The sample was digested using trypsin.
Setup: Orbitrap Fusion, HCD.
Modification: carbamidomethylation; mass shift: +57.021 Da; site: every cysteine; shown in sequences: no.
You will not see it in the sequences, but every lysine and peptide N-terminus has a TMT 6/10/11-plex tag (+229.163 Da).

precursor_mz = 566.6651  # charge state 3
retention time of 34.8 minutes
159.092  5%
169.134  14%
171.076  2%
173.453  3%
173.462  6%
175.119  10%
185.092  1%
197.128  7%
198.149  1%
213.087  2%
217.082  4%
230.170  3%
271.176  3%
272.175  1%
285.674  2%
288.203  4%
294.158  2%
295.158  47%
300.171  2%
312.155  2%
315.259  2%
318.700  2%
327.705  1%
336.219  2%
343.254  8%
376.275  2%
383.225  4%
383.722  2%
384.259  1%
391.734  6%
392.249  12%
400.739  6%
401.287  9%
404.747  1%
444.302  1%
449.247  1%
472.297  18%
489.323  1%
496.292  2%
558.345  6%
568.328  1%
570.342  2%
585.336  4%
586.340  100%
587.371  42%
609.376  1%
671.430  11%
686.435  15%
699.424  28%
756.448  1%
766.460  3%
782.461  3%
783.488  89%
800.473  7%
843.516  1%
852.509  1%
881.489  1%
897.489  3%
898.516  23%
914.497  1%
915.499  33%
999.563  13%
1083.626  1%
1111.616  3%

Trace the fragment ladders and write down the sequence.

Taking the precursor at m/z 566.6651 with its charge of 3+, we get a neutral mass of 1696.973 Da.

Here is the y series, read from the C-terminus and starting from water plus a proton (19.018):
y1 175.119: +156.101 = R
y2 288.203: +113.084 = L/I
y3 401.287: +113.084 = L/I
y4 587.371: +186.084 = W
y5 686.435: +99.064 = V
y6 783.488: +97.053 = P
y7 898.516: +115.028 = D
y8 999.563: +101.047 = T
From: last y ion; to: whole peptide (MH+); difference: 698.42 = an unassigned stretch

The b-ion series, read from the N-terminus, with a start of 1.007 (one proton):
b1 343.254: +342.247 = L/I with the terminal +229.16
b2 472.297: +129.043 = E
b3 586.340: +114.043 = N
b4 699.424: +113.084 = L/I
b5 800.473: +101.049 = T
b6 915.499: +115.026 = D
b8 1111.616: +196.117 = perhaps P + V (order unknown)

The peptide matched here is LENITDPVWLLR; its mass is calculated as 1696.971 Da. Caveat: nothing in these steps tells L from I.

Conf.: 99%
Fragment assignments: 586.34 b3+, 783.49 y6+, 587.37 y4+, 915.50 b6+, 699.42 b4+, 898.52 y7+, 472.30 b2+, 686.44 y5+, 169.13 int. PV-CO, 999.56 y8+, 392.25 y6++, 671.43 a4+, 175.12 y1+, 401.29 y3+, 343.25 b1+, 197.13 int. PV, 800.47 b5+, 558.35 a3+, 159.09 imm. W, 288.20 y2+, 217.08 int. TD, 230.17 intact tag, 271.18 y2-NH3+, 766.46 y6-NH3+, 1111.62 b8+, 782.46 b5-H2O+, 897.49 b6-H2O+, 496.29 int. PVWL, 570.34 y4-NH3+, 315.26 a1+, 312.16 int. DPV, 285.67 y4-NH3++, 300.17 int. WL, 213.09 int. DP, 185.09 int. DP-CO, 568.33 b3-H2O+, 384.26 y3-NH3+, 444.30 a2+, 272.18 int. WL-CO, 881.49 y7-NH3+, 1083.63 a8+, 609.38 int. PVWLL